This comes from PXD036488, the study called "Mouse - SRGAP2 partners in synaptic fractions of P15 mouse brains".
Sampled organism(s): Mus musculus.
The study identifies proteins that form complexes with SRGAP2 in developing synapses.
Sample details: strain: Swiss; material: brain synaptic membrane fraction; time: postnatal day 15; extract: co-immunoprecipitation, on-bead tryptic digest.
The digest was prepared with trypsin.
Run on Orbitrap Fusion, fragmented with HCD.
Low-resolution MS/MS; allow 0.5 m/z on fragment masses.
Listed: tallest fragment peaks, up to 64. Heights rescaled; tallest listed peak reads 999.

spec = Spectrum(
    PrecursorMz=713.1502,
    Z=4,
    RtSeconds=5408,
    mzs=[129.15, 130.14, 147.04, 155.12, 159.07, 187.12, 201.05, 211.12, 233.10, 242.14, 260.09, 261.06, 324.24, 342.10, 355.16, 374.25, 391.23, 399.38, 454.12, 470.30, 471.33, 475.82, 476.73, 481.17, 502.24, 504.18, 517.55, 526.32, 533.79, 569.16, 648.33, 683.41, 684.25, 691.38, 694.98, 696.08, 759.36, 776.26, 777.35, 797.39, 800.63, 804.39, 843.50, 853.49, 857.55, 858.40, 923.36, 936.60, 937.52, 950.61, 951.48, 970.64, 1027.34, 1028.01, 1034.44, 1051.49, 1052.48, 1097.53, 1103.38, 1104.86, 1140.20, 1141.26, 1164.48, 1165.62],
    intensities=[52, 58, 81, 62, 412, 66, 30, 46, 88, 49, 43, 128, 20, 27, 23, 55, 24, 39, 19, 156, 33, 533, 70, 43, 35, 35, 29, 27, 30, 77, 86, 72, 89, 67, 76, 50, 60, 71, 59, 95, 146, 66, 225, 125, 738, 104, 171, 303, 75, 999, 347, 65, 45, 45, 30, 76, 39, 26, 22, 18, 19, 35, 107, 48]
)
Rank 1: DLNRGQIIGEGRSGFLWPGLNVPLIK
Confidence in the match: very strong, 99%
Precursor mass error: +0.2 ppm; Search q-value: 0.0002; Measured neutral mass: 2848.572 Da; Order not fixed by the main ion series: D1-Q6, G9-F15, G19-L20
Fragment ions: 950.61 [y9 or b17++], 857.55 [b16++], 475.82 [y9++], 159.07 [imm(W)], 470.30 [y4], 800.63 [b15++], 853.49 [y8], 797.39 [b7], 684.25 [b6], 147.04 [y1], 683.41 [y6], 187.12 [y3++], 970.64 [y18++], 129.15 [y1-H2O], 242.14 [y2-H2O], 211.12 [b2-H2O], 481.17 [b4-H2O], 260.09 [y2], 1141.26 [b21++], 471.33 [y4 13C], 201.05 [a2]